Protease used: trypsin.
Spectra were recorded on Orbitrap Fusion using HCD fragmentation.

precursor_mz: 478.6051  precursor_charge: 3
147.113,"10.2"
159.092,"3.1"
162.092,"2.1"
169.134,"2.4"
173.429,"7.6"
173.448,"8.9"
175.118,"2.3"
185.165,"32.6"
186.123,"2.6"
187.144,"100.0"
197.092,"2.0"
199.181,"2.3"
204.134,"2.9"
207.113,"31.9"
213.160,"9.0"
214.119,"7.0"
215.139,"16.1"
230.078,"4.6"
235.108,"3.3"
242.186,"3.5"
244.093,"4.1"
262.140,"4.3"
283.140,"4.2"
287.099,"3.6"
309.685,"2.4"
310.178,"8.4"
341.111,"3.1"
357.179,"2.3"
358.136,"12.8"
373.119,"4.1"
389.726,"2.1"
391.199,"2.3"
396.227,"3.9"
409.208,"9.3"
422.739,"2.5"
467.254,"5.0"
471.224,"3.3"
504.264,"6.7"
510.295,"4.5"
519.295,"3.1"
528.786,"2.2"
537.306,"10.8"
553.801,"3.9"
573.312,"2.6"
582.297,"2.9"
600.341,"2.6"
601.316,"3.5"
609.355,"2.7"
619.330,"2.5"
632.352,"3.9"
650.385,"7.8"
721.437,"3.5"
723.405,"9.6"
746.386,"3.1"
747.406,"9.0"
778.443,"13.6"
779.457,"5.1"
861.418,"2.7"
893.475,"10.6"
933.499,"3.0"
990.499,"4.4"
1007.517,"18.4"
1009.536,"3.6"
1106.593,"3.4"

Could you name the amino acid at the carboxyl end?
Lysine, written K.

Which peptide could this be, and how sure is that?
  TIIVNDGAIKFDK (99%)

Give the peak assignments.
m/z 147.11: y1 +K
m/z 262.14: y2 +D
m/z 409.21: y3 +F
m/z 537.31: y4 +K
m/z 650.39: y5 +I
m/z 721.44: y6 +A
m/z 778.44: y7 +G
m/z 389.73: y7++
m/z 893.48: y8 +D
m/z 1007.52: y9 +N
m/z 504.26: y9++
m/z 1106.59: y10 +V
m/z 553.80: y10++
m/z 215.14: b2 +TI
m/z 391.20: y3-H2O
m/z 519.30: y4-H2O
m/z 990.50: y9-NH3
m/z 187.14: a2
m/z 185.17: internal IV-CO
m/z 186.12: internal VN-CO
m/z 213.16: internal IV
m/z 214.12: internal VN
m/z 230.08: internal ND
m/z 242.19: internal IK
m/z 244.09: internal DGA
m/z 287.10: internal NDG
m/z 357.18: internal DGAI
m/z 358.14: internal NDGA

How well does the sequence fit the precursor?
The deviation from the calculated m/z of 478.6048 is +0.6 ppm.